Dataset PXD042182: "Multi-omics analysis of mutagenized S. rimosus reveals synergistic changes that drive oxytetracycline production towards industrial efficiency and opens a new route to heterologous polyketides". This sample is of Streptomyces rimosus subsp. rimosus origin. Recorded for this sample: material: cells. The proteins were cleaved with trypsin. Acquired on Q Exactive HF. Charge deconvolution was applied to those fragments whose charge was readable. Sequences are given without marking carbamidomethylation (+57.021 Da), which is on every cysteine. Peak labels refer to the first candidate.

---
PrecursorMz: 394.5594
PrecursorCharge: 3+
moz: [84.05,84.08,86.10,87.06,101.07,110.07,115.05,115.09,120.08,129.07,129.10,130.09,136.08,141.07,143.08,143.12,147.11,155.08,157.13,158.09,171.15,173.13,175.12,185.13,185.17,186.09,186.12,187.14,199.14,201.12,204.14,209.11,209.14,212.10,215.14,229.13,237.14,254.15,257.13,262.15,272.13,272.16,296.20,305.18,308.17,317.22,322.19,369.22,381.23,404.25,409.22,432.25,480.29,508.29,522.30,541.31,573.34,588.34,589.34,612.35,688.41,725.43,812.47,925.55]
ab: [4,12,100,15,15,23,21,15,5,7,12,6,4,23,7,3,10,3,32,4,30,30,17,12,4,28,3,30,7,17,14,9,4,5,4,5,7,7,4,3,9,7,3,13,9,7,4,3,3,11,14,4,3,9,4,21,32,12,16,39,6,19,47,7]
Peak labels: 147.11 y1, 204.14 y2, 305.18 y3, 404.25 y4, 541.31 y5, 612.35 y6, 725.43 y7, 812.47 y8, 925.55 y9, 115.05 b2, 186.09 b3, 257.13 b4, 129.10 y1-H2O, 130.09 y1-NH3, 186.12 y2-H2O, 262.15 y5-H2O++, 87.06 a2, 158.09 a3, 229.13 a4, 101.07 int(GA-CO), 115.09 int(AA-CO), 129.07 int(GA), 143.08 int(AA), 157.13 int(AL-CO), 173.13 int(LS-CO), 185.13 int(AL), 201.12 int(LS), 209.11 int(AH), 209.14 int(HV-CO), 237.14 int(HV), 254.15 int(ALS-H2O), 272.16 int(ALS), 308.17 int(AHV), 322.19 int(IAH), 409.22 int(SIAH), 84.08 immonium K-NH3, 86.10 immonium L/I, 110.07 immonium H
Leading candidate: GGAALSIAHVTGK
Certainty: 99%
Elemental formula: C51H88N16O16 | Precursor mass error: -0.0 ppm | Matched intensity: 71% | Bonds covered: 11 of 12 | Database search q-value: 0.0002 | Protein match: Signal recognition particle protein (ffh, A0ABY3YXF2) | Position in protein: 258-270 | Measured neutral mass: 1180.656 Da | Order taken from the database: none